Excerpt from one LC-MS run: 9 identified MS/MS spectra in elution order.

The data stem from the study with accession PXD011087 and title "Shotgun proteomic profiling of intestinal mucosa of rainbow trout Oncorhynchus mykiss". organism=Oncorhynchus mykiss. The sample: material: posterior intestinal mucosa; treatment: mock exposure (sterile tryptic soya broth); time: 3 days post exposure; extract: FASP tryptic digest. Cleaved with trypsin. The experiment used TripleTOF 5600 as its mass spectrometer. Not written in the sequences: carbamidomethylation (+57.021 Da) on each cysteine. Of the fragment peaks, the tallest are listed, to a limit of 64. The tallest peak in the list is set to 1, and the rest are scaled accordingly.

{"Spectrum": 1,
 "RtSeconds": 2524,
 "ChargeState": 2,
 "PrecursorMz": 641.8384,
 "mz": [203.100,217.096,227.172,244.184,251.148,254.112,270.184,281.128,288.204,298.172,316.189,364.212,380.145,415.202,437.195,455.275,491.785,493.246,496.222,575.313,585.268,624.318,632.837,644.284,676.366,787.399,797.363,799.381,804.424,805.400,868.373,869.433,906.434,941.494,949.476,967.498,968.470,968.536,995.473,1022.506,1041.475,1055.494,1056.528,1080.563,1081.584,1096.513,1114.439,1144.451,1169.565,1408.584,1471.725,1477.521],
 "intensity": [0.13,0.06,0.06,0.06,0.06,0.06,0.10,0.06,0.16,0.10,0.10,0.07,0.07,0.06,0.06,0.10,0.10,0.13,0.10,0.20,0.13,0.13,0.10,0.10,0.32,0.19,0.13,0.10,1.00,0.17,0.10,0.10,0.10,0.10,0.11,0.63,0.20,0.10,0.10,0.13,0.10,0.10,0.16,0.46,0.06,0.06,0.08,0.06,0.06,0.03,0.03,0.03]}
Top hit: TTLYQTTGELR - 0.99
Backbone bonds with an ion: 6 of 10
Organism: Oncorhynchus mykiss
Labelled peaks:
b2 203.100
y2 288.204
b3-H2O 298.172
b3 316.189
y5 575.313
parent-H2O++ 632.837
y6 676.366
y7-NH3 787.399
y7 804.424
y8-H2O 949.476
y8 967.498
b9 995.473
y9 1080.563

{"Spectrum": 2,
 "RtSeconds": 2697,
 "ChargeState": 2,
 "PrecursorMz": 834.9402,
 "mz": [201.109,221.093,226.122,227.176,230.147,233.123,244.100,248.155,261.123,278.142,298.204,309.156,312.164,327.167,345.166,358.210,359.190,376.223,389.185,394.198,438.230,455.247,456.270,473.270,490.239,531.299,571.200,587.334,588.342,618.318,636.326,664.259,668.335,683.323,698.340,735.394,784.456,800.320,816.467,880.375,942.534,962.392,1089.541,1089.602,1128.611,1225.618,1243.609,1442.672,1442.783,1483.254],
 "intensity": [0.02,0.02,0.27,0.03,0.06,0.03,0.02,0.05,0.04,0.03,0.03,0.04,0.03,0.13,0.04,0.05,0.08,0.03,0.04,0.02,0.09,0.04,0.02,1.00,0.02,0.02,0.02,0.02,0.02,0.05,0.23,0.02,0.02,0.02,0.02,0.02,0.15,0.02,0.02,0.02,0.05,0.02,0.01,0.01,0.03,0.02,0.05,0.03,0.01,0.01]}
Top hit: ILAQDGEGTPVDVQVK - 0.90
Backbone bonds with an ion: 6 of 15
Labelled peaks:
b2 227.176
y5 588.342
y7 784.456
y9 942.534
y11 1128.611
y12-H2O 1225.618
y12 1243.609

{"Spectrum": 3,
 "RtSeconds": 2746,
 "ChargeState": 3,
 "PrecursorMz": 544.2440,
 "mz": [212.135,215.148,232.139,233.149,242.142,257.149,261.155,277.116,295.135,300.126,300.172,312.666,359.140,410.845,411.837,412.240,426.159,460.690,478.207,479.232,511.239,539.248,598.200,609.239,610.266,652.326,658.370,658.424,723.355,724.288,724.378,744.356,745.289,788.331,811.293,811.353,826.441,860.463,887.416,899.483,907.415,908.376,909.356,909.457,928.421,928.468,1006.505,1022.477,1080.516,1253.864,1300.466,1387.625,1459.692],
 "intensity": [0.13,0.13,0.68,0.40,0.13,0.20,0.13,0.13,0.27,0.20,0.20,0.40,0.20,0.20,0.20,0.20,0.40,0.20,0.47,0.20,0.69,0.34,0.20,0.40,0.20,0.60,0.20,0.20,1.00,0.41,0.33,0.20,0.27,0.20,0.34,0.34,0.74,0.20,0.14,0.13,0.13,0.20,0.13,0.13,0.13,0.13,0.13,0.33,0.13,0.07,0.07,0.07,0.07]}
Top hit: AGCHIIAPSDMMDGR - 0.99
Backbone bonds with an ion: 9 of 14
Labelled peaks:
y2 232.139
b4 426.159
y4 478.207
b5 539.248
y5 609.239
b6 652.326
b7 723.355
y6 724.288
y7 811.293
y8 908.376
b10 1022.477

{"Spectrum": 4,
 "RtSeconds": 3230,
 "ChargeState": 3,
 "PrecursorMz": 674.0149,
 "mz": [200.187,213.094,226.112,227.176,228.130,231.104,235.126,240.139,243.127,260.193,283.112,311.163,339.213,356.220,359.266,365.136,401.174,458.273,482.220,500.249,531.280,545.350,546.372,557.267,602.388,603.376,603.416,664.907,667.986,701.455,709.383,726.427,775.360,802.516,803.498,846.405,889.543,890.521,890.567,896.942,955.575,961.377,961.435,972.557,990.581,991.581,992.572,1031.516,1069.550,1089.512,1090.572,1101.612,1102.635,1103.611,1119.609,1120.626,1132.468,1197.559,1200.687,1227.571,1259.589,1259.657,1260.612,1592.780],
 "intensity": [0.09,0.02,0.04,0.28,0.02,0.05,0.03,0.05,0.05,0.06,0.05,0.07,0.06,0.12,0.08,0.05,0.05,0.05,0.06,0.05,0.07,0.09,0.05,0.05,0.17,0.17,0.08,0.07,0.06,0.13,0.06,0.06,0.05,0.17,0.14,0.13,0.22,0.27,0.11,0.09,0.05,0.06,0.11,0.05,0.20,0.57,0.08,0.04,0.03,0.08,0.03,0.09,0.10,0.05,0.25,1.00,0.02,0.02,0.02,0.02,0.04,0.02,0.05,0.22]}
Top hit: AGVTVYAVGIKDADENELR - 0.90
Backbone bonds with an ion: 7 of 18
Labelled peaks:
b3 228.130
y4 531.280
y6 775.360
y7 846.405
y16++ 896.942
y8 961.435
y9 1089.512
y14 1592.780

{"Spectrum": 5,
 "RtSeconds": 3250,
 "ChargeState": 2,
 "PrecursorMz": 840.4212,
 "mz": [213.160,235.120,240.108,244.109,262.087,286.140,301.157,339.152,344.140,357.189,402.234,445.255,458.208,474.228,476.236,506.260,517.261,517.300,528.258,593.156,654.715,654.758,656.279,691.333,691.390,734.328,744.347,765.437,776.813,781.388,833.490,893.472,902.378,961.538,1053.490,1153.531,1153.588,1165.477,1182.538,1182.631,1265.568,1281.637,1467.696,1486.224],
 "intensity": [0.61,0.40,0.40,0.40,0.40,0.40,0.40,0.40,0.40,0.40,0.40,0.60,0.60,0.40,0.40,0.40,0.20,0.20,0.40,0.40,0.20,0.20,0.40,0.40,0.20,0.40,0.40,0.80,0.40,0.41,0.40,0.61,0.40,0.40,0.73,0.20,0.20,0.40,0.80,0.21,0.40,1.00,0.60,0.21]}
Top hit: LVADVECQGGYLTVR - 0.90
Backbone bonds with an ion: 5 of 14
Organism: Oncorhynchus mykiss
Labelled peaks:
b2 213.160
internal VAD 286.140
y6-NH3 691.390
y7 765.437
y8 893.472
y10 1182.538
y11 1281.637
y13 1467.696

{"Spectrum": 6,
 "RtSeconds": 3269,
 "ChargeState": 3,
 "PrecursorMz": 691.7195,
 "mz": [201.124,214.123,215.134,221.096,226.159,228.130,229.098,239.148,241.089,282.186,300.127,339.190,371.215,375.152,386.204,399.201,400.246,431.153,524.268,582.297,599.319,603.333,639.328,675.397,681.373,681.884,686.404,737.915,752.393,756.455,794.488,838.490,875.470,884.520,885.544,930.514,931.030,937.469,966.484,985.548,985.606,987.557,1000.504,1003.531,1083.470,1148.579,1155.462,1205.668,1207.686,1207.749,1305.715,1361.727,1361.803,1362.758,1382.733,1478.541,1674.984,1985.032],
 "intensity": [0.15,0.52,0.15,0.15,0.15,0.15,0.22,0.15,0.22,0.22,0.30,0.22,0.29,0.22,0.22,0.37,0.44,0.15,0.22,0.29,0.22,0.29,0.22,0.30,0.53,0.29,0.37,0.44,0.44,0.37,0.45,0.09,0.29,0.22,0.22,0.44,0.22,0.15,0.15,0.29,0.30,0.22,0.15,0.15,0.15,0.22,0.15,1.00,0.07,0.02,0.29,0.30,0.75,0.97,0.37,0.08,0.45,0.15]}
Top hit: VNNASLIGVGYTQSLRPGVK - 0.90
Backbone bonds with an ion: 7 of 19
Labelled peaks:
b2 214.123
internal NASL 386.204
b4 399.201
b6-NH3 582.297
b6 599.319
y11++ 603.333
y13++ 681.373
y14++ 737.915
b8-NH3 752.393
y8 884.520
y18++ 930.514
y19++ 987.557
y11 1205.668
y13 1361.727
y16 1674.984

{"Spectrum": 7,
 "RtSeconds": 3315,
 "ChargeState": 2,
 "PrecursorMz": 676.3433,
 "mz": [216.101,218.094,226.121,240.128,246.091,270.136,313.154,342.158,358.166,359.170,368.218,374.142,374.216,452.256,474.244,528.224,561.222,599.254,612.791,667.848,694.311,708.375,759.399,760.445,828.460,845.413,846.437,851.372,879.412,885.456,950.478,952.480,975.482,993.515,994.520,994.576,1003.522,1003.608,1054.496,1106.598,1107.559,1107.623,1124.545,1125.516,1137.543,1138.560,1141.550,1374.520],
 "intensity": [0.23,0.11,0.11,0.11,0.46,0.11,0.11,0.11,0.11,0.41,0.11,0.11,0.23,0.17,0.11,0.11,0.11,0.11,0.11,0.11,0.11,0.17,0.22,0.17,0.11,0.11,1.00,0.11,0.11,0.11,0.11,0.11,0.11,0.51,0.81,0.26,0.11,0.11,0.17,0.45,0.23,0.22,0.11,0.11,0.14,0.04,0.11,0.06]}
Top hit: NMLFSGTNIAAGR - 0.90
Backbone bonds with an ion: 4 of 12
Labelled peaks:
a2 218.094
b2 246.091
y4 374.216
y9 846.437
y10 993.515
y11 1106.598

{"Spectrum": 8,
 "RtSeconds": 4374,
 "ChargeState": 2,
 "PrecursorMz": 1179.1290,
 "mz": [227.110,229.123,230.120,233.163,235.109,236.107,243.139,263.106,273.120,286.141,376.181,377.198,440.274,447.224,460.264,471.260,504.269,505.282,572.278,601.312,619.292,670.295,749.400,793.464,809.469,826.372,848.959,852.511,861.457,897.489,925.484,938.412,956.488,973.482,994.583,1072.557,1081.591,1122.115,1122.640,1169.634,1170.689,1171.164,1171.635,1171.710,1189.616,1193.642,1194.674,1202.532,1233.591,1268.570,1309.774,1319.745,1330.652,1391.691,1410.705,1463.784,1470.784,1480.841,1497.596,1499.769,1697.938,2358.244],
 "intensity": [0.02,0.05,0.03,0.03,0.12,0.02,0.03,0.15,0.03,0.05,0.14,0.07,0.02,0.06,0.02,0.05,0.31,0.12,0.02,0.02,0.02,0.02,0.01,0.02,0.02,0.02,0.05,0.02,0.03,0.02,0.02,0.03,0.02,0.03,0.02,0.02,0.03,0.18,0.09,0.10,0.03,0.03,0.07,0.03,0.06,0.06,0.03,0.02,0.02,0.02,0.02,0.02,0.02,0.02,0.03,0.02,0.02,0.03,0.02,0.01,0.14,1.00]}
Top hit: DFLAVDLSGNRPVIQLDTIDR - 0.90
Backbone bonds with an ion: 8 of 20
Labelled peaks:
a2 235.109
b2 263.106
y2-NH3 273.120
b3 376.181
b4 447.224
y4 504.269
y5 619.292
b14++ 749.400
y15++ 848.959
b16-NH3++ 861.457
y16-H2O++ 897.489
y8-NH3 956.488
y10 1169.634

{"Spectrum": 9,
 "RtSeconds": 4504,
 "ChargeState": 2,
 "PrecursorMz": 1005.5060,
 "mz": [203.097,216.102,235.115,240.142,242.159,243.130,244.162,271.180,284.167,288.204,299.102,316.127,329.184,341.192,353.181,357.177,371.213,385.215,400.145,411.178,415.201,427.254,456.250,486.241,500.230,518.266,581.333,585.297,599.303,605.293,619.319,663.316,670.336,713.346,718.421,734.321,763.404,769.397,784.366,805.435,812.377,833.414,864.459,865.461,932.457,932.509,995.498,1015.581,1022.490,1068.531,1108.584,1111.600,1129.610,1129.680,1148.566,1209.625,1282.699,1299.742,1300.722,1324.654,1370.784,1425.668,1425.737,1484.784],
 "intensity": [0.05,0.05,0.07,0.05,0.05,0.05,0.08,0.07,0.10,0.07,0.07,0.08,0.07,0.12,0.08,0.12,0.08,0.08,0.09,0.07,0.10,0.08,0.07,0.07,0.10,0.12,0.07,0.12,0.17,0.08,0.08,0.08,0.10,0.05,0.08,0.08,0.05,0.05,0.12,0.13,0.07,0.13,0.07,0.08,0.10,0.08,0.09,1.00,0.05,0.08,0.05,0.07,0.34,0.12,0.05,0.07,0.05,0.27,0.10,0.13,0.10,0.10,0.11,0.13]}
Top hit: GIVWETDTLMTYLENPK - 0.90
Backbone bonds with an ion: 8 of 16
Organism: Oncorhynchus mykiss
Labelled peaks:
y2 244.162
b5 585.297
y12++ 713.346
y6 763.404
y7 864.459
y8 995.498
y9 1108.584
y10 1209.625
y11 1324.654
y12 1425.668